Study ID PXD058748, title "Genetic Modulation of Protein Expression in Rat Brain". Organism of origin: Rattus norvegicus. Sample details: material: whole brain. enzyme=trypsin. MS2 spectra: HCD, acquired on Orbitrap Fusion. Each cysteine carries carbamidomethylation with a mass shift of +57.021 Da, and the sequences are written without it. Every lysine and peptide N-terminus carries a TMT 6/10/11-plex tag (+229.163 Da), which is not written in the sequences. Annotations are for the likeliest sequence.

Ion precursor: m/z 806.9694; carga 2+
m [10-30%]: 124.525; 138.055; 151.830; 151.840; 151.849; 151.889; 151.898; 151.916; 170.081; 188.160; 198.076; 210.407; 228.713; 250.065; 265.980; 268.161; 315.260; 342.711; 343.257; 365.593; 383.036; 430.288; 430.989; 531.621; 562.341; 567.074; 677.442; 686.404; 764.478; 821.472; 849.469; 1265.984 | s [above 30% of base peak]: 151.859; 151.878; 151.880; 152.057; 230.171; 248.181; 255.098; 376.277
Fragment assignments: y1 +K at 376.277; y4 +TTV at 677.442; y5 +S at 764.478; b1 +L at 343.257; b2 +S at 430.288; b4 +QQ at 686.404; b5 +Y at 849.469; a1 at 315.260; a5 at 821.472; tag ion at 230.171
ID: LSQQYSTTVK, 0.99
Modifications: only the fixed ones
Calculated mass: 1611.9238 Da
Error: +0.3 ppm
Explained intensity: 33%
Cleavages seen: 6 of 9
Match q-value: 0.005
Protein: Microtubule-actin cross-linking factor 1 (Macf1, D3ZHV2)
Residues: 1339-1348
Species: Rattus norvegicus